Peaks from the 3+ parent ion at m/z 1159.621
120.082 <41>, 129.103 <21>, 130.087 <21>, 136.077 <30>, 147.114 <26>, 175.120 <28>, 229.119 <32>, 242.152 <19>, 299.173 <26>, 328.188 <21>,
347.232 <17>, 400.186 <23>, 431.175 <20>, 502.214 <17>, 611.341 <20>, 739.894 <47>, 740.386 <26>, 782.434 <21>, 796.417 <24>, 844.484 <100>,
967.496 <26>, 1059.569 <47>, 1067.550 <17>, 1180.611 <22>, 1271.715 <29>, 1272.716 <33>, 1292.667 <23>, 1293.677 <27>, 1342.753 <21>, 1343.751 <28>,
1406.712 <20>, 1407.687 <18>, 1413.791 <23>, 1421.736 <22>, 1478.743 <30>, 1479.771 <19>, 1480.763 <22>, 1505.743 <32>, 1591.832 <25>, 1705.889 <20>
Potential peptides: {"VDLSTAAHTAVNLGAGIIAGC(+57.02)AAAIVSQPADTLLSK": "90%"}
Modified residues: carbamidomethylation on C21 | Monoisotopic mass: 3475.8345 Da | Neutral mass: 3475.841 Da | Residues whose order the peaks leave open: V1-L3, S4-A10, V11-N12, G14-A15, I18-A22, I25-V26, S27-Q28, P29-L33, L34-S35
Assignments: 129.103 (y1-H2O+) | 130.087 (y1-NH3+) | 147.114 (y1+) | 229.119 (internal DL) | 242.152 (internal LGA) | 299.173 (internal LGAG) | 328.188 (b3+) | 347.232 (y3+) | 611.341 (internal PADTLL) | 739.894 (b16++) | 796.417 (b17++) | 844.484 (y8+) | 967.496 (b10+) | 1059.569 (y10+) | 1180.611 (b12+) | 1271.715 (y12+) | 1272.716 (y12+ isotope) | 1293.677 (b13+) | 1342.753 (y13+) | 1343.751 (y13+ isotope) | 1413.791 (y14+) | 1421.736 (b15+) | 1478.743 (b16+) | 1591.832 (b17+)

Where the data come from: Source species: Candida albicans. Sample conditions: material: isolated mitochondria; extract: FASP trypsin digest. Proteins were subjected to digestion with trypsin. Note that the data were acquired on LTQ Orbitrap Elite with HCD fragmentation.